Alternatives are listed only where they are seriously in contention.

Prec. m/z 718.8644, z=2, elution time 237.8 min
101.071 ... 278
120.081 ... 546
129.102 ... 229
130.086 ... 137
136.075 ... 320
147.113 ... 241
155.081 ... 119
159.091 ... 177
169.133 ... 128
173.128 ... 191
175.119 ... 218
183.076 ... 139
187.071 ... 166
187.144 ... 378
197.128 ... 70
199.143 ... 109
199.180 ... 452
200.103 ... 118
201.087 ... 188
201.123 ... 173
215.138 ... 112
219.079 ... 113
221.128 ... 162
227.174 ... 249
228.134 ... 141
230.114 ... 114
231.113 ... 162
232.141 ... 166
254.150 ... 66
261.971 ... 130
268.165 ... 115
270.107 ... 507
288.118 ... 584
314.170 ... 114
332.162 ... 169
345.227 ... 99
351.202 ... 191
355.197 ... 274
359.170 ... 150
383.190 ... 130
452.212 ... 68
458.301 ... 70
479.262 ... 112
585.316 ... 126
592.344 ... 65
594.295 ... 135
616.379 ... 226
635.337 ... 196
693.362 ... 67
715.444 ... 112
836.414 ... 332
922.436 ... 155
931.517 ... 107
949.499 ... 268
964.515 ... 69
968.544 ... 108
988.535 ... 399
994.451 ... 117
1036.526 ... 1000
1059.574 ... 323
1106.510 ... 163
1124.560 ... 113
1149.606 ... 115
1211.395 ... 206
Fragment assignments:
  147.113 y1
  351.202 y3
  479.262 y4
  592.344 y5
  836.414 y7
  949.499 y8
  1036.526 y9
  1149.606 y10
  187.071 b2
  288.118 b3
  129.102 y1-H2O
  130.086 y1-NH3
  270.107 b3-H2O
  383.190 b4-H2O
  101.071 imm(Q)
  120.081 imm(F)
Candidate sequences:
1. ADTISIDELQGFK (confidence 0.99)
Calculated monoisotopic mass: 1435.7195 Da | Precursor error: -3.6 ppm | Explained intensity: 38% | Bond coverage: 9 of 12 | Protein match: Septin (TRIADDRAFT_63948, B3RY64)

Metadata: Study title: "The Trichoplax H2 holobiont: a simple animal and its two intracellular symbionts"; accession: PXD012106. The sample analysed here came from Trichoplax sp. H2. Sample details: material: whole animals. Proteins were digested with trypsin. Spectra were recorded on Q Exactive using HCD fragmentation.